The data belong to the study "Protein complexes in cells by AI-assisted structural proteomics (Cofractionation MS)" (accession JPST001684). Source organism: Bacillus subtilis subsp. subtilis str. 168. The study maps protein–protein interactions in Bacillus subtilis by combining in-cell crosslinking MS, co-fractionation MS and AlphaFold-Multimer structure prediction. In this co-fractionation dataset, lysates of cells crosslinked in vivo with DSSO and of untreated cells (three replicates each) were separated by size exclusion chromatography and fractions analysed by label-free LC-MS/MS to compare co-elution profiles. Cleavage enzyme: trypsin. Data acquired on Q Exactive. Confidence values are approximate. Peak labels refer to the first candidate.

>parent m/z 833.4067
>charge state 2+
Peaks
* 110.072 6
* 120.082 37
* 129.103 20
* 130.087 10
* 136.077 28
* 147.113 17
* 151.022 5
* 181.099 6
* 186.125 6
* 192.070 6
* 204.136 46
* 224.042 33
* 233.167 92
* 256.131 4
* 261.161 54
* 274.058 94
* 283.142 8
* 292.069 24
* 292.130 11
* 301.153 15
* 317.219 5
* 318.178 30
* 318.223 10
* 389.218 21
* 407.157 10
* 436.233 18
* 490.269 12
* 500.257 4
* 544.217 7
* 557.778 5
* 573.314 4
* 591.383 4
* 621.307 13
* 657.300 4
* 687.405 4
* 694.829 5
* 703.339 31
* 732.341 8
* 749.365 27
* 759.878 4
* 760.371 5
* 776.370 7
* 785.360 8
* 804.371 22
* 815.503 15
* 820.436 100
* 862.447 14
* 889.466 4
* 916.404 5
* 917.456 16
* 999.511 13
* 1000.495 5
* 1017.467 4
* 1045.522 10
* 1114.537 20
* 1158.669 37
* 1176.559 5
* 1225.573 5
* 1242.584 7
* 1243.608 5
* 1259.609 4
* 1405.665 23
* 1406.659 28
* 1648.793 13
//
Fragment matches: [(147.113, "y1 +K"), (204.136, "y2 +G"), (318.178, "y3 +N"), (389.218, "y4 +A"), (490.269, "y5 +T"), (621.307, "y6 +M"), (749.365, "y7 +Q"), (862.447, "y8 +I"), (999.511, "y9 +H"), (500.257, "y9++"), (1114.537, "y10 +D"), (557.778, "y10++"), (1242.584, "y11 +Q"), (1405.665, "y12 +Y"), (703.339, "y12++"), (759.878, "y13++ +I"), (261.161, "b2 +FI"), (804.371, "b6"), (917.456, "b7 +I"), (1045.522, "b8 +Q"), (1176.559, "b9 +M"), (760.371, "b13++"), (129.103, "y1-H2O"), (130.087, "y1-NH3"), (186.125, "y2-H2O"), (301.153, "y3-NH3"), (732.341, "y7-NH3"), (1225.573, "y11-NH3"), (694.829, "y12-NH3++"), (1259.609, "b10-H2O"), (233.167, "a2"), (889.466, "a7"), (292.130, "int YQ"), (407.157, "int YQD"), (544.217, "int YQDH"), (110.072, "imm H"), (120.082, "imm F"), (136.077, "imm Y"), (1406.659, "y12 13C")]
First choice: FIYQDHIQMTANGK
Confidence: 0.99
Precursor error: +0.5 ppm | Backbone bonds with an ion: 13 of 13 | Measured neutral mass: 1664.799 Da